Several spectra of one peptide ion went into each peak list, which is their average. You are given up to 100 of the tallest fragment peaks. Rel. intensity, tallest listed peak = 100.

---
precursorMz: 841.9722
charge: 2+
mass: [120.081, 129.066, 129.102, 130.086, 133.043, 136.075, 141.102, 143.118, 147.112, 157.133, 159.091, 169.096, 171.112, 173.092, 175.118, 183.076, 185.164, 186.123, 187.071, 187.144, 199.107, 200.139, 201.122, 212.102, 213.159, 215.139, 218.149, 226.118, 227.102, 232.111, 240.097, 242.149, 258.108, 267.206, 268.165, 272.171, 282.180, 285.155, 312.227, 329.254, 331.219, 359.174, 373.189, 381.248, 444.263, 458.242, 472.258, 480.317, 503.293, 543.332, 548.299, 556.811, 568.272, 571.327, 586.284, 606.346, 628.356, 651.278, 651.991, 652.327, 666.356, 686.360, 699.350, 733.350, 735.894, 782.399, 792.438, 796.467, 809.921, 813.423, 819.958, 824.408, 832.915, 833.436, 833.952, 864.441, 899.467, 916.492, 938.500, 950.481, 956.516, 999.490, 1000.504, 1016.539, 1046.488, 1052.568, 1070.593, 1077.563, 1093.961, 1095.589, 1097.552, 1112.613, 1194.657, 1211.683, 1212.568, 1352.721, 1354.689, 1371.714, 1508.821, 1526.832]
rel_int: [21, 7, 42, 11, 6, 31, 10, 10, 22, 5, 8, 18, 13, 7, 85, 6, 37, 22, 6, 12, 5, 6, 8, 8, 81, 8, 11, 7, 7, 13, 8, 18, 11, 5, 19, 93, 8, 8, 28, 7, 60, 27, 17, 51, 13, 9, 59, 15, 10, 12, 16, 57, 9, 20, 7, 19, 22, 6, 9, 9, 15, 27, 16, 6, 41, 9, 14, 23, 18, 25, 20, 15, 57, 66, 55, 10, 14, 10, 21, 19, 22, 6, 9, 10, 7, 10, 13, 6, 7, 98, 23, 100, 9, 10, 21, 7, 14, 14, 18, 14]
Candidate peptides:
1. VLVC[Carbamidomethyl]VPVGATQVERR - 0.99
Modifications: carbamidomethylation on C4; Elemental formula: C72H127N23O21S; Calculated monoisotopic mass: 1681.9298 Da; Explained intensity: 44%; Bonds covered: 8 of 14; Protein match: Cell shape-determining protein MreB (mreB, P0A9X4); Residues: 110-124
Peaks accounted for:
129.066,GA internal
133.043,imm C(cam)
173.092,AT internal
175.118,y1
185.164,a2
213.159,b2
312.227,b3
331.219,y2
359.174,VC[Carbamidomethyl]V internal
373.189,LVC[Carbamidomethyl] internal
444.263,a4
472.258,b4
543.332,a5
548.299,y10-17^2+
556.811,y10^2+
571.327,b5
606.346,y11^2+
686.360,y12^2+
735.894,y13^2+
792.438,y14^2+
899.467,y8-17
916.492,y8
1095.589,y10-17
1112.613,y10
1194.657,y11-17
1211.683,y11
1352.721,b13
1354.689,y12-17
1371.714,y12
1508.821,b14

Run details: Species: Escherichia coli. Precursor fragmentation: HCD.